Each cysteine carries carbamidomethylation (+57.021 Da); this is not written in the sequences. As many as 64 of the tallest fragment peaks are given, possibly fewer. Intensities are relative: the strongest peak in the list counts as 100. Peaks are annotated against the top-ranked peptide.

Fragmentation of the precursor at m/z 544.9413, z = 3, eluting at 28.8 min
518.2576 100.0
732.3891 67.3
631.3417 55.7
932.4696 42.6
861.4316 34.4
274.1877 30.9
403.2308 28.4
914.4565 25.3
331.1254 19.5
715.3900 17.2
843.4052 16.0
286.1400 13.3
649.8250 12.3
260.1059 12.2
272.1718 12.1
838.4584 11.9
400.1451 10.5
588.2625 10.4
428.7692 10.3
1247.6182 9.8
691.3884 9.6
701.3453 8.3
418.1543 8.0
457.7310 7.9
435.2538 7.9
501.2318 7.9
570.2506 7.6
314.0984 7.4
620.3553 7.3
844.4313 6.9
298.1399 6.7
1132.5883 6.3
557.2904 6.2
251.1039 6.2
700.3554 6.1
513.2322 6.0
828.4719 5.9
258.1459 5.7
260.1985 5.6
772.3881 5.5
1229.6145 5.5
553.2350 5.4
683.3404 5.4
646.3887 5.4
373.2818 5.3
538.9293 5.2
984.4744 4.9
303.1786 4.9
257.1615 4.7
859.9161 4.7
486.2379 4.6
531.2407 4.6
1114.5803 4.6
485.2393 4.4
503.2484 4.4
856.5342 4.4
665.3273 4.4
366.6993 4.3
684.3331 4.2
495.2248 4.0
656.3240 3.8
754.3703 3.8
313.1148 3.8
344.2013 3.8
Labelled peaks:
274.1877 y2 +VR
403.2308 y3 +E
518.2576 y4 +D
631.3417 y5 +L
732.3891 y6 +T
366.6993 y6²⁺
861.4316 y7 +E
932.4696 y8 +A
1132.5883 y10 +SI
1247.6182 y11 +D
258.1459 b3 +GIS
501.2318 b5 +QD
588.2625 b6 +S
701.3453 b7 +I
772.3881 b8 +A
257.1615 y2-NH3
914.4565 y8-H2O
457.7310 y8-H2O²⁺
1114.5803 y10-H2O
570.2506 b6-H2O
683.3404 b7-H2O
754.3703 b8-H2O
313.1148 internal SQD-H2O
331.1254 internal SQD
418.1543 internal SQDS
Ranked matches:
* GISQDSIAETLDEVR - confident
Mods: none; Precursor mass error: +1.1 ppm; Explained intensity: 64%; Order taken from the database: G1-S3, V14-R15

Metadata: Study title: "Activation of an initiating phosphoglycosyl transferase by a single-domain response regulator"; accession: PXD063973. Taxon: Myxococcus xanthus DK 1622. Sample details: strain: DK1622 background; material: cells. Protease for the digest: trypsin. MS/MS on Orbitrap Exploris 480, fragmentation by HCD.